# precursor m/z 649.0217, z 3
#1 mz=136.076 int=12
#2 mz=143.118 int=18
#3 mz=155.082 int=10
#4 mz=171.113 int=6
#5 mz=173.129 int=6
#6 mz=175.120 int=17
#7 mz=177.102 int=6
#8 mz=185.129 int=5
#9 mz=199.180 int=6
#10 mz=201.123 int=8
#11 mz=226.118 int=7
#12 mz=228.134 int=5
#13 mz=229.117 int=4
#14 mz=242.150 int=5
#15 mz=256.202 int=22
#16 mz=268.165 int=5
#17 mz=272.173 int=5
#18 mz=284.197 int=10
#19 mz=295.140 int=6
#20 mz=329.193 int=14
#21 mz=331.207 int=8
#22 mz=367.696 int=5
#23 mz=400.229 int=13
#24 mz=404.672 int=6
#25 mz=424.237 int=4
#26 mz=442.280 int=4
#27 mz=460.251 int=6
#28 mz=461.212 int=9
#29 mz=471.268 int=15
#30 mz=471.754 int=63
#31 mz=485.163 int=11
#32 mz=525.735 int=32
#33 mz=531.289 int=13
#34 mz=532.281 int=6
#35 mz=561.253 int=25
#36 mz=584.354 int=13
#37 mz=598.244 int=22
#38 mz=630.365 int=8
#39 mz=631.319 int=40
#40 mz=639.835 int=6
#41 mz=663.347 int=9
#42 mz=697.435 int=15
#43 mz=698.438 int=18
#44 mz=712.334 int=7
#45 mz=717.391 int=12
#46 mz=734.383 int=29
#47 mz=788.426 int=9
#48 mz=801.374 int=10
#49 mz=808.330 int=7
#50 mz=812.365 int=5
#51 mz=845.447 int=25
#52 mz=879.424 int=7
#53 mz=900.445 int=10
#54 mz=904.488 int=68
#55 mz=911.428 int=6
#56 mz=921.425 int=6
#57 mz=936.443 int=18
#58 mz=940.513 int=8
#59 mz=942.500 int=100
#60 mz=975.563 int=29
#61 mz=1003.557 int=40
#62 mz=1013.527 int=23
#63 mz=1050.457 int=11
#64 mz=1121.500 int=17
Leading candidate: RETYLALGVPGASVAEGVR
Confidence: firm, 99%
Precursor error: +0.2 ppm | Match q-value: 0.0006 | Neutral mass: 1944.043 Da | Termini: one end was not made by the enzyme
Peak assignments:
  136.076 immonium Y
  143.118 int. LG-CO
  155.082 int. PG
  171.113 int. LG
  175.120 y1
  185.129 int. LA
  226.118 int. PGA
  242.150 int. ALG
  331.207 y3
  367.696 b6^2
  424.237 b7^2
  460.251 y4
  471.754 y10^2
  531.289 y5
  663.347 b5
  717.391 y7
  734.383 b6
  788.426 y8
  845.447 y9
  904.488 b8
  942.500 y10
  975.563 a9
  1003.557 b9

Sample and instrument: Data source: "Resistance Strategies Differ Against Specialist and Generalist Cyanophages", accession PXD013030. Recorded for this sample: organism: Synechococcus; treatment: cyanophage infection. The sample was digested using trypsin. Recorded with HCD fragmentation (instrument: Q Exactive).